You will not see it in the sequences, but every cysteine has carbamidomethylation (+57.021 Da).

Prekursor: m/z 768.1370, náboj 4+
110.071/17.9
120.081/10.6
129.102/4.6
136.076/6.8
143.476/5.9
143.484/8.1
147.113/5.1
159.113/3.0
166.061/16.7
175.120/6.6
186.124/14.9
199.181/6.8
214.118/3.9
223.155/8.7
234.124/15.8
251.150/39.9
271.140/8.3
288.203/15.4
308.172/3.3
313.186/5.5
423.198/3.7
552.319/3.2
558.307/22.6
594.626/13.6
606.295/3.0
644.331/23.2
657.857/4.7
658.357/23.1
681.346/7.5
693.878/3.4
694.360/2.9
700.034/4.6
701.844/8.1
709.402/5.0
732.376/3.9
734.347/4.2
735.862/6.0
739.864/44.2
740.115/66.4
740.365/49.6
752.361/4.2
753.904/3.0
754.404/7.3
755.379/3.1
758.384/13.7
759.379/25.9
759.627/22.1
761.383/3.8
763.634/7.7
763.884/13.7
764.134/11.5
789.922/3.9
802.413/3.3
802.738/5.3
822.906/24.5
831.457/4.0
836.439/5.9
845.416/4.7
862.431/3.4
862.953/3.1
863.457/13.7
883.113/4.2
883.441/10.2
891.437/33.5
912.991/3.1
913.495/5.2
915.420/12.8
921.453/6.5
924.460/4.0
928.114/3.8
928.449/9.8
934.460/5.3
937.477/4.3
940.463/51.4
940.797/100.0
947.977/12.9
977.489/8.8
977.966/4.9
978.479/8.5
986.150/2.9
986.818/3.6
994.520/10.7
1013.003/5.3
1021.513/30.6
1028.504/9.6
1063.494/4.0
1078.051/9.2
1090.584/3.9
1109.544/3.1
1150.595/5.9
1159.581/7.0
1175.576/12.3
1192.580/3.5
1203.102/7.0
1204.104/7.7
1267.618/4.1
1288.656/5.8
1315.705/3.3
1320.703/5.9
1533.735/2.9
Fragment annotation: imm. H = 110.071 | imm. F = 120.081 | imm. Y = 136.076 | y1 = 175.120 | a2 = 223.155 | b2 = 251.150 | y2 = 288.203 | b3 = 308.172 | b4 = 423.198 | y8²⁺ = 558.307 | y14³⁺ = 594.626 | y10²⁺ = 644.331 | y16³⁺ = 681.346 | y5 = 694.360 | y11²⁺ = 701.844 | b7-H2O = 734.347 | y24⁴⁺ = 739.864 | y24⁴⁺ isotope = 740.115 | y24⁴⁺ 2nd isotope = 740.365 | b7 = 752.361 | y12²⁺ = 758.384 | prec-H2O⁴⁺ = 763.634 | prec-NH3⁴⁺ = 763.884 | prec-NH3⁴⁺ isotope = 764.134 | y19³⁺ = 802.413 | y13²⁺ = 822.906 | y20³⁺ = 845.416 | y21³⁺ = 883.113 | y21³⁺ isotope = 883.441 | y14²⁺ = 891.437 | b8 = 915.420 | y22³⁺ = 921.453 | b23³⁺ = 928.114 | b23³⁺ isotope = 928.449 | y23³⁺ = 940.463 | y23³⁺ isotope = 940.797 | y15²⁺ = 947.977 | b17²⁺ = 977.966 | y24³⁺ = 986.150 | y16-NH3²⁺ = 1013.003 | y16²⁺ = 1021.513 | b9 = 1028.504 | y17²⁺ = 1078.051 | y18-H2O²⁺ = 1150.595 | y18²⁺ = 1159.581 | b10 = 1175.576 | y19²⁺ = 1203.102 | y20²⁺ = 1267.618 | b11 = 1288.656
Candidates, best first: {"IHGDLESYIFLHELDGDKHRYNELR": 0.99}
Elemental formula: C137H205N39O42
Precursor error: +2.8 ppm
Share of listed intensity explained: 69%
Cleavages seen: 19 of 24
Protein match: Condensin complex subunit capg-1 (capg-1, G5EFJ4)
Protein positions: 992-1016
Order not fixed by the main ion series: G16-D17, K18-R20, Y21-E23

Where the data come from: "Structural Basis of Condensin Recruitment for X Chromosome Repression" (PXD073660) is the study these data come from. In terms of species, the sample is from Caenorhabditis elegans. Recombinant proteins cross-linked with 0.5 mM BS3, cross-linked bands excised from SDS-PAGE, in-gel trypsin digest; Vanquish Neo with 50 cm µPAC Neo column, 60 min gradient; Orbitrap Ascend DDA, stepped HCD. Sample conditions: treatment: BS3 cross-linking; dose: 0.5 mM BS3; extract: in-gel trypsin digest of cross-linked bands. Proteolysis: trypsin. The mass spectrometer used for acquisition was Orbitrap Ascend.